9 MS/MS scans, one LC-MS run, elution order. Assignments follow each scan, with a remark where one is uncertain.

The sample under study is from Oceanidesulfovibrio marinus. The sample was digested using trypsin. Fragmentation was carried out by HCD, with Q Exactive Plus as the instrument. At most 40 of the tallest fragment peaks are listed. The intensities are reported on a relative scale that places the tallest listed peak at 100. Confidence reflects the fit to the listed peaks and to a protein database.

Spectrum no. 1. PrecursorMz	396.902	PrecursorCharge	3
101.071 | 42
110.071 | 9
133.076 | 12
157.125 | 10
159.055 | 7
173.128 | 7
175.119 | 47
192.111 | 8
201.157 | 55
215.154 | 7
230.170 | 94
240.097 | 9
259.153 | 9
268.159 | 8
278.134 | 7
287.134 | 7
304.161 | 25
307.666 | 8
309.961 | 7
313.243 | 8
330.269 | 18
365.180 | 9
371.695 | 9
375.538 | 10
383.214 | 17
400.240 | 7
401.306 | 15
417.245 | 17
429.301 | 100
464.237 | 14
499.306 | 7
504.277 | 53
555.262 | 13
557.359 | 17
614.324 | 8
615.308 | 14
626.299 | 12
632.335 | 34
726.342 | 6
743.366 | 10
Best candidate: K(+229.16)AQQSIER
Conf.: strong
Interpreted peaks: 175.12 y1, 304.16 y2, 417.25 y3, 504.28 y4, 632.34 y5, 429.30 b2, 215.15 b2²⁺, 557.36 b3, 287.13 y2-NH3, 614.32 y5-H2O, 615.31 y5-NH3, 307.67 y5-H2O²⁺, 743.37 y6-NH3, 371.70 y6-H2O²⁺, 330.27 a1, 401.31 a2, 101.07 Imm-Q, 230.17 tag ion

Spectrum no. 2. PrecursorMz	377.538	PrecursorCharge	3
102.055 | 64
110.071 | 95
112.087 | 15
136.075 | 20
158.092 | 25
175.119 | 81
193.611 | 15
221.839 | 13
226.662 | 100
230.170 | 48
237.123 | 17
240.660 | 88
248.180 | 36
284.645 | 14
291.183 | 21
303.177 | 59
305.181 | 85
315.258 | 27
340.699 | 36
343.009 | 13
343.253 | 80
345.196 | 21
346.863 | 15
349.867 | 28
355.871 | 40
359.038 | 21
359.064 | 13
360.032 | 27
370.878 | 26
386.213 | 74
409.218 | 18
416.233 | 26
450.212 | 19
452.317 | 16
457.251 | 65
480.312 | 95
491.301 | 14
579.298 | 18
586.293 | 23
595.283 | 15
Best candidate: (+229.16)-IHEAM(+15.99)GAR isolated at M+1
Conf.: very strong
Interpreted peaks: 175.12 y1, 303.18 y3, 450.21 y4, 343.25 b1, 480.31 b2, 240.66 b2²⁺, 305.18 b3²⁺, 340.70 b4²⁺, 158.09 y1-NH3, 386.21 y4-CH4SO, 457.25 y5-CH4SO, 586.29 y6-CH4SO, 315.26 a1, 452.32 a2, 355.87 parent-CH4SO³⁺, 102.06 Imm-E, 110.07 Imm-H, 112.09 Imm-R-NH3, 230.17 tag ion

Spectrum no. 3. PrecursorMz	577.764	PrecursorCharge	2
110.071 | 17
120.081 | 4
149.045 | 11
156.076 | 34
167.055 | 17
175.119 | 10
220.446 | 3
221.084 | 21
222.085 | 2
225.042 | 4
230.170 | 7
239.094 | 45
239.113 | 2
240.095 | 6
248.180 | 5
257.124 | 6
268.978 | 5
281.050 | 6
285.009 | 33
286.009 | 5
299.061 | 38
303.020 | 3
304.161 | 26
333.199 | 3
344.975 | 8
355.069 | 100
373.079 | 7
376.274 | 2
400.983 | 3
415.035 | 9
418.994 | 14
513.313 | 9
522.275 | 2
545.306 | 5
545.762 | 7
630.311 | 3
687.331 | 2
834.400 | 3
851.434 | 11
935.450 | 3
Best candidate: (+229.16)-M(+15.99)MADGFTH
Conf.: very weak
Lower-ranked matches: (+229.16)-MM(+15.99)ADGFTH [very weak]
Same sequence; the site is what is uncertain.
Interpreted peaks for the leading candidate: 156.08 y1, 257.12 y2, 239.11 y2-H2O, 630.31 b4-CH4SO, 687.33 b5-CH4SO, 834.40 b6-CH4SO, 935.45 b7-CH4SO, 545.76 parent-CH4SO²⁺, 110.07 Imm-H, 120.08 Imm-F, 230.17 tag ion

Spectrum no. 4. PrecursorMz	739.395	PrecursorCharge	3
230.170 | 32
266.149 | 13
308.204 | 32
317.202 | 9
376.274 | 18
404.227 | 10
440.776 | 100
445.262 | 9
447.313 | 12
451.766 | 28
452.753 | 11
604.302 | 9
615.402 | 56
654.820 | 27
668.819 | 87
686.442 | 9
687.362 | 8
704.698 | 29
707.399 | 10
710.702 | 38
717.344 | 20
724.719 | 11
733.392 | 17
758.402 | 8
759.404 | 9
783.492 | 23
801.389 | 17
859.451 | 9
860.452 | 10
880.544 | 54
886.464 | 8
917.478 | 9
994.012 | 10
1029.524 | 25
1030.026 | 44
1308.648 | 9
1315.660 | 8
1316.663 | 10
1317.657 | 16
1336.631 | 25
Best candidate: (+229.16)-SQGGQATGPTAEPPAPAAK(+229.16) with a sodium ion in place of a proton (+21.982 Da) (unlocalised)
Conf.: strong
Interpreted peaks: 376.27 y1, 447.31 y2, 615.40 y4, 308.20 y4²⁺, 686.44 y5, 783.49 y6, 880.54 y7, 440.78 y7²⁺, 886.46 y17²⁺, 317.20 b1, 445.26 b2, 687.36 b5, 758.40 b6, 859.45 b7, 1336.63 b12, 733.39 parent-H2O³⁺, 266.15 int. PPA, 230.17 tag ion, 860.45 b7 13C

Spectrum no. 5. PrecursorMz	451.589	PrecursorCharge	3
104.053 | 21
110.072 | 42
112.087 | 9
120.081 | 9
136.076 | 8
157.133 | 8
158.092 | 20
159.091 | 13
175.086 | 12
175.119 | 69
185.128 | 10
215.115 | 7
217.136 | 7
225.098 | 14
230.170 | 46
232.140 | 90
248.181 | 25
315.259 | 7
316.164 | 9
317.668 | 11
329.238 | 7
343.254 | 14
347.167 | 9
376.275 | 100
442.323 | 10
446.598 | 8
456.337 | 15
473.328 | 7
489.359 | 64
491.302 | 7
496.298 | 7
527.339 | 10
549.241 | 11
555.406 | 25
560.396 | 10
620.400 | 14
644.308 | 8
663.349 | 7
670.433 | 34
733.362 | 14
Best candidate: NPAHEIAMLK(+229.16)
Conf.: weak
Interpreted peaks: 376.28 y1, 489.36 y2, 620.40 y3, 549.24 b5, 733.36 b7, 104.05 Imm-M, 110.07 Imm-H, 230.17 tag ion

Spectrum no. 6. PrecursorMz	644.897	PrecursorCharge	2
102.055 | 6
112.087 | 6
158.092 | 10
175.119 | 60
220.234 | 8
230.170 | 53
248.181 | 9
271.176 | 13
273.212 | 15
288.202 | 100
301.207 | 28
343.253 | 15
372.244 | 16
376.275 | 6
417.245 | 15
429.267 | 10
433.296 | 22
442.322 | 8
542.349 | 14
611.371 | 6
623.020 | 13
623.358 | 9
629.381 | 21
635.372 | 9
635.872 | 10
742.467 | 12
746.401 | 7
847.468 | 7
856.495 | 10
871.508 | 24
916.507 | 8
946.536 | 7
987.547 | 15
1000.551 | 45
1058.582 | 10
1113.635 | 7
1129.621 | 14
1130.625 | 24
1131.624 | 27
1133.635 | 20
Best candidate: (+229.16)-LVGEIN(+0.98)GK(+229.16)
Conf.: weak
Interpreted peaks: 376.28 y1, 433.30 y2, 847.47 y6, 946.54 y7, 343.25 b1, 442.32 b2, 856.50 b6, 102.06 Imm-E, 230.17 tag ion

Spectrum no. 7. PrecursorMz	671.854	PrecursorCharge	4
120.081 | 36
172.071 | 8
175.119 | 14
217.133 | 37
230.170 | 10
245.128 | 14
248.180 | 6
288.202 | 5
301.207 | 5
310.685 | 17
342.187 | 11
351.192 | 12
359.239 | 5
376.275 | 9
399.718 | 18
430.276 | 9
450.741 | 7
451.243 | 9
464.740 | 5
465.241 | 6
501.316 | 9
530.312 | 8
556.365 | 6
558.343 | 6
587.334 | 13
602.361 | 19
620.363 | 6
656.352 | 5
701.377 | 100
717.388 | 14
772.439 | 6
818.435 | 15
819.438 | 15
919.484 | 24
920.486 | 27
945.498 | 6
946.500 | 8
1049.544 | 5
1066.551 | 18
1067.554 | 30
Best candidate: (+229.16)-ASLVGDFN(+0.98)DWDK(+229.16)DAAPM(+15.99)K(+229.16)
Conf.: weak
Interpreted peaks: 376.28 y1, 620.36 y3, 310.69 y3²⁺, 301.21 b1, 772.44 b6, 556.37 y3-CH4SO, 120.08 Imm-F, 230.17 tag ion

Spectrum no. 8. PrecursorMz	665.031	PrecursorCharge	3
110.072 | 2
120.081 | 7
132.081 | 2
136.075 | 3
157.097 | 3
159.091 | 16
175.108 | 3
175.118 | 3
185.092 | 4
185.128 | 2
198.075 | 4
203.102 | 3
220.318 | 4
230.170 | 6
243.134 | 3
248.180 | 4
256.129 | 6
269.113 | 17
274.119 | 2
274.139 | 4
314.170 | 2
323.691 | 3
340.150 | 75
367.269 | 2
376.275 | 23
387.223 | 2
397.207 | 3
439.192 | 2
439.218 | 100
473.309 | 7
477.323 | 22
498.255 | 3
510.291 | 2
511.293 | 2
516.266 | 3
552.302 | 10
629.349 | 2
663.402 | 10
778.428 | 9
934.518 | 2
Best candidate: TTALEILDTTGVDWTK(+229.16)
Conf.: very strong
Interpreted peaks: 376.28 y1, 477.32 y2, 663.40 y3, 778.43 y4, 934.52 y6, 203.10 b2, 274.14 b3, 387.22 b4, 516.27 b5, 629.35 b6, 323.69 y3-NH3²⁺, 185.09 b2-H2O, 256.13 b3-H2O, 498.26 b5-H2O, 175.11 a2, 314.17 int. ALE, 159.09 Imm-W, 230.17 tag ion

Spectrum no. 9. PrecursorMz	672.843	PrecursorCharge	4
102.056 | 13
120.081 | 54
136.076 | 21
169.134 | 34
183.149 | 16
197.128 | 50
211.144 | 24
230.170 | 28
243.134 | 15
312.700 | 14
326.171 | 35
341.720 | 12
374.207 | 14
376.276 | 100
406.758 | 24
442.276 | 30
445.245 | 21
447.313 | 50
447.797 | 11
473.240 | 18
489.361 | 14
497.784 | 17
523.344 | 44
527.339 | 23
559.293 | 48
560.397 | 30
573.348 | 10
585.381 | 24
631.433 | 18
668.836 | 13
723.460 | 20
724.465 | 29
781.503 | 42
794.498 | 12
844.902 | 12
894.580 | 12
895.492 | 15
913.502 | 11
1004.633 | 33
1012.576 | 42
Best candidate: none found